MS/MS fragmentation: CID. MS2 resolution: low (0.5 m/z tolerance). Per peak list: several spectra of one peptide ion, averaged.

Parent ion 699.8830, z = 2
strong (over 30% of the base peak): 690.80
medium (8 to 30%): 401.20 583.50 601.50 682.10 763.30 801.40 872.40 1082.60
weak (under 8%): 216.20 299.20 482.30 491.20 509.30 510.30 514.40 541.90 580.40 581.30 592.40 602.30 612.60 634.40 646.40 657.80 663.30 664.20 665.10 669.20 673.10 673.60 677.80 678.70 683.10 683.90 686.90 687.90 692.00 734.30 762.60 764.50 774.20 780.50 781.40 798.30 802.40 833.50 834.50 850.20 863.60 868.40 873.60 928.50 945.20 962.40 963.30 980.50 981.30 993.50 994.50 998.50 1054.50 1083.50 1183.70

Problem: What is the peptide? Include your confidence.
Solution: QSTPIATVSLPER
Match probability: 99%

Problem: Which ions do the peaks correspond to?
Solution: y3 (401.20) | b5-NH3 (510.30) | y4 (514.40) | y10++ (541.90) | b6-NH3 (581.30) | y11-H2O++ (583.50) | y11++ (592.40) | y5 (601.50) | precursor-H2O++ (690.80) | b8-H2O (780.50) | b8-NH3 (781.40) | y7 (801.40) | y7 13C (802.40) | y8 (872.40) | y8 13C (873.60) | b10-H2O (980.50) | b10 (998.50) | y10 (1082.60) | y10 13C (1083.50) | y11 (1183.70)